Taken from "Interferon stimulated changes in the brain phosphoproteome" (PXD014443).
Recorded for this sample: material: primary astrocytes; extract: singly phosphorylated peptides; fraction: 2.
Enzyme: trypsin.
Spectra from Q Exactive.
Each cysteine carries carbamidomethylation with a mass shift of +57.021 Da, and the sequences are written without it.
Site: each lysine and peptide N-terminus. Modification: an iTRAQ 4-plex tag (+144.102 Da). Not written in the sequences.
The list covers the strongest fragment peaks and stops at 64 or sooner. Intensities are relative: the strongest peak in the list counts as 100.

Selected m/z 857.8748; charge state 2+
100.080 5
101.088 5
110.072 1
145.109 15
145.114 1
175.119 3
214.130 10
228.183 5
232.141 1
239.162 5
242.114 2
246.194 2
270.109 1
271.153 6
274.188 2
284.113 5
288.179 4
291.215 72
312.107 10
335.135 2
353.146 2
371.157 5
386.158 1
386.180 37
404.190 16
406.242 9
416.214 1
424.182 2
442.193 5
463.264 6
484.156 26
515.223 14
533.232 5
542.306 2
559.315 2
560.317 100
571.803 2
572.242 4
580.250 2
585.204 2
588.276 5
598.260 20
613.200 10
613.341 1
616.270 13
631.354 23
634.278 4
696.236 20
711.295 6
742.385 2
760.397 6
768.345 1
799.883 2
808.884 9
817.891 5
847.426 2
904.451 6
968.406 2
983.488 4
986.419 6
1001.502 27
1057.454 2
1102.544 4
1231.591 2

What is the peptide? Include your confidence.
S(+79.97)GDETPGSEAPGDK (0.99)

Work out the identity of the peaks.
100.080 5 n/a
101.088 5 n/a
110.072 1 n/a
145.109 15 intact tag
145.114 1 n/a
175.119 3 n/a
214.130 10 n/a
228.183 5 n/a
232.141 1 n/a
239.162 5 n/a
242.114 2 int PGS
246.194 2 n/a
270.109 1 int PGD
271.153 6 b2-98
274.188 2 y1-17
284.113 5 a1
288.179 4 n/a
291.215 72 y1
312.107 10 b1
335.135 2 n/a
353.146 2 n/a
371.157 5 int PGSE
386.158 1 n/a
386.180 37 b3-98
404.190 16 n/a
406.242 9 y2
416.214 1 n/a
424.182 2 n/a
442.193 5 int PGSEA
463.264 6 y3
484.156 26 b3
515.223 14 b4-98
533.232 5 n/a
542.306 2 y4-18
559.315 2 n/a
560.317 100 y4
571.803 2 n/a
572.242 4 n/a
580.250 2 n/a
585.204 2 a4
588.276 5 n/a
598.260 20 n/a
613.200 10 b4
613.341 1 y5-18
616.270 13 b5-98
631.354 23 y5
634.278 4 n/a
696.236 20 b5-18
711.295 6 n/a
742.385 2 y6-18
760.397 6 y6
768.345 1 n/a
799.883 2 n/a
808.884 9 parent-98^2+
817.891 5 n/a
847.426 2 y7
904.451 6 y8
968.406 2 n/a
983.488 4 y9-18
986.419 6 b9-98
1001.502 27 y9
1057.454 2 b10-98
1102.544 4 y10
1231.591 2 y11